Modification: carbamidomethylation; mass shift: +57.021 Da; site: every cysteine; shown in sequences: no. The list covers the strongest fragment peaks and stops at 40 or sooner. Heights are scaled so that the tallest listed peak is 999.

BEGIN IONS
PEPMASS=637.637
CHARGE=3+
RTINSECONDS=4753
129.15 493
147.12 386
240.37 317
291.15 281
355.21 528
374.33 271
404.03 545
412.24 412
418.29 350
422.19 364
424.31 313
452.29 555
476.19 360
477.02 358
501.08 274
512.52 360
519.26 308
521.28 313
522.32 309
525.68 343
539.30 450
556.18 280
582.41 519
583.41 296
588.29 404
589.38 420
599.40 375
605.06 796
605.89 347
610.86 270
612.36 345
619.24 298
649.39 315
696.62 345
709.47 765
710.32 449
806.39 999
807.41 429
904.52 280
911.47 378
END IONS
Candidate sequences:
1. RRPS[Phospho]DDNELVLNMSGK 0.99
Modifications: phosphorylation on S4; Chemical formula: C74H128N25O30PS; Calculated mass: 1909.8717 Da; Matched intensity: 33%; Bond coverage: 6 of 15; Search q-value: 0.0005; Organism: Saccharomyces cerevisiae; Neutral mass: 1909.889 Da; Order not fixed by the main ion series: R1-E8, L11-N12, S14-G15
Fragment annotation: 605.06: precursor-98^3+, 355.21: b6-98^2+, 582.41: b9^2+, 129.15: a1 or y1-18, 412.24: b7-98^2+, 147.12: y1, 422.19: y4, 696.62: b12-98^2+, 525.68: b8^2+, 240.37: b4-98^2+, 649.39: y6, 291.15: y3, 904.52: b7-17

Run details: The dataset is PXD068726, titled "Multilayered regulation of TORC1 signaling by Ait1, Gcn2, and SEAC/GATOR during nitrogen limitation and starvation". Sample from Saccharomyces cerevisiae. The peptides result from digestion with trypsin. These spectra were measured on Orbitrap Fusion Lumos. Fragment masses are of low resolution, good to about 0.5 m/z.